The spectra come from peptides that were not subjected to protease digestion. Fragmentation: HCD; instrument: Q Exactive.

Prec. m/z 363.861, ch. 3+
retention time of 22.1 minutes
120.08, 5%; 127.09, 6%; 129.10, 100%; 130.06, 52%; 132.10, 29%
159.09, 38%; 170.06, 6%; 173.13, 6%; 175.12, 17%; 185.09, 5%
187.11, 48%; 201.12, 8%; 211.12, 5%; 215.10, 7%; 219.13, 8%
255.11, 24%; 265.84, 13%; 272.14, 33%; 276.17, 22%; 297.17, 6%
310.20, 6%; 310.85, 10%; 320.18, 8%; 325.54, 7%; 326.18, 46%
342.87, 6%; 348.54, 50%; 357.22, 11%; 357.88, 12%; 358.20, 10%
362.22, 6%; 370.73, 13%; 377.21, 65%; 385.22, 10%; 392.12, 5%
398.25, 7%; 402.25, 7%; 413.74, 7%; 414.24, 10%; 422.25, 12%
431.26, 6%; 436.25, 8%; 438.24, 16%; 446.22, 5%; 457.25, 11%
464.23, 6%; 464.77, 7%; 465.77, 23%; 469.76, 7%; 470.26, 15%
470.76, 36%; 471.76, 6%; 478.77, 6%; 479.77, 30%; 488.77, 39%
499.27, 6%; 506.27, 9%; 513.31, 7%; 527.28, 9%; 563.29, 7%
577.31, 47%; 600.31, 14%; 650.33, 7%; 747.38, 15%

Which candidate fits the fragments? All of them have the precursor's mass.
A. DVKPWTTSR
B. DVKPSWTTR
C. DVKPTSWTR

Result: B, DVKPSWTTR. The number of matched b and y ions is 5 for A, 9 for B and 6 for C.

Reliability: very high
Identified fragments: 175.12 is y1; 276.17 is y2; 377.21 is y3; 563.29 is y4; 650.33 is y5; 747.38 is y6; 438.24 is y7 2+; 215.10 is b2; 527.28 is b5; 478.77 is y8-H2O 2+; 187.11 is a2; 499.27 is int KPSW; 159.09 is imm. W
Likely interfering peptide: DRIKARMSL (3+, m/z 363.88): 132.10 is y1; 219.13 is y2; 272.14 is b2; 385.22 is b3; 506.27 is y4; 513.31 is b4; 577.31 is y5